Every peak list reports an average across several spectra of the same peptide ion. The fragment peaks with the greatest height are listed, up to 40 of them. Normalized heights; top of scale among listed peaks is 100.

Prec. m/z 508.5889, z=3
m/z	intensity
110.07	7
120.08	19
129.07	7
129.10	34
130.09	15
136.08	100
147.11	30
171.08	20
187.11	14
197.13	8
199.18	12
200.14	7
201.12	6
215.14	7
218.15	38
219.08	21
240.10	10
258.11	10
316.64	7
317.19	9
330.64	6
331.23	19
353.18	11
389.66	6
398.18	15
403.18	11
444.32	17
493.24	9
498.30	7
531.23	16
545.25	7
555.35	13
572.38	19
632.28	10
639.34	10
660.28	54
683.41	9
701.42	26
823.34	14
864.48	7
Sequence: DMRQEYEQLIAK 99%
Molecular formula: C65H106N18O22S; Monoisotopic mass: 1522.7450 Da; Share of listed intensity explained: 76%; Cleavages seen: 10 of 11
Fragment ions:
y1-H2O: 129.10
y1-NH3: 130.09
immonium Y: 136.08
y1: 147.11
y2-H2O: 200.14
y2-NH3: 201.12
y2: 218.15
a2: 219.08
int. QE-H2O: 240.10
int. QE: 258.11
b5 2+: 330.64
y3: 331.23
b3: 403.18
y4: 444.32
b4: 531.23
int. MRQE: 545.25
y5-NH3: 555.35
y5: 572.38
a5: 632.28
y10 2+: 639.34
b5: 660.28
y6-H2O: 683.41
y6: 701.42
b6: 823.34
y7: 864.48

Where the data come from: The material is from Homo sapiens. MS/MS fragmentation: HCD.